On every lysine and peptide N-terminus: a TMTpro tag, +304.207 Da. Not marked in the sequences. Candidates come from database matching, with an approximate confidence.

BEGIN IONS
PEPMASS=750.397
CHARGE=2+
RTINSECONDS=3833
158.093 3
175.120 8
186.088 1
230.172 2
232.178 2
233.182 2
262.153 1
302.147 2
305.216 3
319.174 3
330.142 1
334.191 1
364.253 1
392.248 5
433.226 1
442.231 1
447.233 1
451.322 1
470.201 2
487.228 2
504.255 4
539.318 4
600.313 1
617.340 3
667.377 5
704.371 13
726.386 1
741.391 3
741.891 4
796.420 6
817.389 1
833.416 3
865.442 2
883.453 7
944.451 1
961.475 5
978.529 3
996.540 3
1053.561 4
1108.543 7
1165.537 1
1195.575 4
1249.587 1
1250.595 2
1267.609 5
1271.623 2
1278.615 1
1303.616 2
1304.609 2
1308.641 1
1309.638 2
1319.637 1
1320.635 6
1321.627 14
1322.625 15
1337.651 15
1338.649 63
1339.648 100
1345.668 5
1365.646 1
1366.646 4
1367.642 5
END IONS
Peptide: SFQESLGQGSR, almost certain, 99%
Chemical formula: C57[13C]7H103N17[15N]2O22
Bonds covered: 10 of 10
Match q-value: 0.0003
Protein match: Prickle-like protein 2 (Prickle2, Q80Y24)
Location: 732-742
Precursor neutral mass: 1498.779 Da
Annotation:
ion	m/z
y1	175.120
y2	262.153
y3	319.174
y4	447.233
y5	504.255
y6	617.340
y7	704.371
y8	833.416
y9	961.475
y10	1108.543
b1	392.248
b2	539.318
b3	667.377
b4	796.420
b5	883.453
b6	996.540
b7	1053.561
y1-17	158.093
y3-17	302.147
y5-17	487.228
y6-17	600.313
y9-17	944.451
b5-18	865.442
b6-18	978.529
b10-17	1308.641
a1	364.253
p-18^2	741.391
internal-GQGS	330.142
whole tag	305.216
p-18^2 13C	741.891
b10-17 13C	1309.638

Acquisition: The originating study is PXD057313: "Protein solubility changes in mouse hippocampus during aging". The origin of the sample is Mus musculus. Sample details: run type: fraction series; material: hippocampus; fraction: 40. Enzyme used for proteolysis: trypsin. Recorded with HCD fragmentation (instrument: Orbitrap Exploris 480).